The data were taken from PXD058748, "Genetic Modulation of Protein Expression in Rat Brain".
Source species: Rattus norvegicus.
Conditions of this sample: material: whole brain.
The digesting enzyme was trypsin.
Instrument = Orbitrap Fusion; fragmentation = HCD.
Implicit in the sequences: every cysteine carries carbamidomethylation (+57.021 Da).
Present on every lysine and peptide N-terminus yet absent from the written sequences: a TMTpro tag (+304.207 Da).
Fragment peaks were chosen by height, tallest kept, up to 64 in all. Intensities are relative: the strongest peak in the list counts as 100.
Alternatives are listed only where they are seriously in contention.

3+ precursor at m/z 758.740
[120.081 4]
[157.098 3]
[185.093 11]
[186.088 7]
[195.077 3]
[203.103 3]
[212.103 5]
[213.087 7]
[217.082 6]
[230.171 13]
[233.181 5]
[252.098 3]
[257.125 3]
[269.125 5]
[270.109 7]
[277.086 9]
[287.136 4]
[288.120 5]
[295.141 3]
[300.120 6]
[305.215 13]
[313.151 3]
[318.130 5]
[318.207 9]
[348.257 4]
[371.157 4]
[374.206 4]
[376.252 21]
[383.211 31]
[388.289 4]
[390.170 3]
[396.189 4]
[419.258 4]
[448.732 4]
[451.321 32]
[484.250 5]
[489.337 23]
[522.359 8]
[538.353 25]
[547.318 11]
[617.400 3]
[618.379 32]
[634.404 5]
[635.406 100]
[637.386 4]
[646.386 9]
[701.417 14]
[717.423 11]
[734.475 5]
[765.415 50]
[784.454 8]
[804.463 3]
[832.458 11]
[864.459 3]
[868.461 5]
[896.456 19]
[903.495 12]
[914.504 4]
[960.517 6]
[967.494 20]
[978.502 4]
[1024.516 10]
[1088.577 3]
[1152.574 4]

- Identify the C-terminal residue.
  Lysine, written K.

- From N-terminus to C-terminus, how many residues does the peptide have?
  The peptide is 16 residues long.

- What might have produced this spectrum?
  ALEM[Oxidation]MAGQTTDAVPSK (prob. 0.99)

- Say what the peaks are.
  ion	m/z
y3	635.406
b4	765.415
b3	618.379
y1	451.321
y2	538.353
b2	489.337
b1	376.252
b6	967.494
b5	896.456
b4-CH4SO	701.417
whole tag	305.215
b6-CH4SO	903.495
b5-CH4SO	832.458
int PS	185.093
b7	1024.516
int EM[Oxidation]	277.086
y3(2+)	318.207
int GQ	186.088
int TDA-H2O	270.109
int TD	217.082
int TTD-H2O	300.120
b7-CH4SO	960.517
y4	734.475
a5	868.461
int TTD	318.130
int GQT-H2O	269.125
int TDA	288.120
int GQT	287.136
b8	1152.574
a1	348.257
b8-CH4SO	1088.577
int LEM[Oxidation]	390.170
int TT	203.103
int PS-CO	157.098
y3-H2O	617.400
int AGQ	257.125

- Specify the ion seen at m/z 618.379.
  m/z 618.379: b3, the first 3 residues (ALE), charge 1+.

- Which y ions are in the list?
  y1, y2, y3 and y4.

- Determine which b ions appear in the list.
  b1, b2, b3, b4, b5, b6, b7 and b8.

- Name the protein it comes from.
  Microtubule-associated protein 4 (Map4, Q5M7W5), residues 240 to 255.